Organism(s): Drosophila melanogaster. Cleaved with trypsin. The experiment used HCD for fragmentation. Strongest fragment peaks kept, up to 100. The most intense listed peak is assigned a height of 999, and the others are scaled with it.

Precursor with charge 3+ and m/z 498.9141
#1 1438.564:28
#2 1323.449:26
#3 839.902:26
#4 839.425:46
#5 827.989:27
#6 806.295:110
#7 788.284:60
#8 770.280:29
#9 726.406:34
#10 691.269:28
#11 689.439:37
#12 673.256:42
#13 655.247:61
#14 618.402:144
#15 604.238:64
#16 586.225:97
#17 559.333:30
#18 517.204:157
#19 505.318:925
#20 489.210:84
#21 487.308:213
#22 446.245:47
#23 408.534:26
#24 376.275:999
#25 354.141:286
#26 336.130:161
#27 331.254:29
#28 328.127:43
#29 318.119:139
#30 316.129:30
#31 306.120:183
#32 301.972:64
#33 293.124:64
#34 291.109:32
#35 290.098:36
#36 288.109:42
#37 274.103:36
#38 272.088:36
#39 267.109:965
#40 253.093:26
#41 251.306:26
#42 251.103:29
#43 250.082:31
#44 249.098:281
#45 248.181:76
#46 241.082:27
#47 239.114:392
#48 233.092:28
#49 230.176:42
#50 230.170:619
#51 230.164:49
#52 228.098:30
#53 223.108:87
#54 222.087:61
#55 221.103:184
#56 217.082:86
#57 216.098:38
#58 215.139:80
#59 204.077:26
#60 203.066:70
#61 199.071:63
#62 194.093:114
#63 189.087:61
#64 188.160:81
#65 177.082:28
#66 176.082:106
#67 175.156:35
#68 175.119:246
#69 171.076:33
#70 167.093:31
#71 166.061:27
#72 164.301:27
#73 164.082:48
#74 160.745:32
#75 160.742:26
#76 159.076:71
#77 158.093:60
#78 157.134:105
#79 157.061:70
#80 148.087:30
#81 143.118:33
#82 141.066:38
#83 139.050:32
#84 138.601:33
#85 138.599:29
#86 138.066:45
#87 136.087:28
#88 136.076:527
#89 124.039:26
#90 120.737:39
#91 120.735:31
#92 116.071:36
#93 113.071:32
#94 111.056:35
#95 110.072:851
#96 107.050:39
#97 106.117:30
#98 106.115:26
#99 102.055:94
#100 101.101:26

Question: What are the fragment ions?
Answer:
- y1, 376.28
- y2, 505.32
- y3, 618.40
- y4, 689.44
- b2, 267.11
- b3, 354.14
- b4, 517.20
- b5, 604.24
- b6, 691.27
- b7, 806.30
- y2-H2O, 487.31
- b2-H2O, 249.10
- b3-H2O, 336.13
- b5-H2O, 586.23
- b6-H2O, 673.26
- b7-H2O, 788.28
- a2, 239.11
- a4, 489.21
- internal-ES-CO, 189.09
- internal-ES-H2O, 199.07
- internal-SD, 203.07
- internal-ES, 217.08
- internal-SY-CO, 223.11
- internal-SY-H2O, 233.09
- internal-SY, 251.10
- internal-SSD-H2O, 272.09
- internal-SDA, 274.10
- internal-SSD, 290.10
- imm(E), 102.06
- imm(H), 110.07
- imm(Y), 136.08
- intact tag, 230.17

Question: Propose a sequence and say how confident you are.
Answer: HESYSSDALEK[+229.1629] (high, 99%)

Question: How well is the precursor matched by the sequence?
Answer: Compared with the calculated m/z (498.9140), the error amounts to +0.3 ppm.

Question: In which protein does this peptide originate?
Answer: DNA-binding protein modulo (mod, P13469), residues 350 to 360.

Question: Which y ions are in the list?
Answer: y1, y2, y3 and y4.

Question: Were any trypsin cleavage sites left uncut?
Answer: There are none.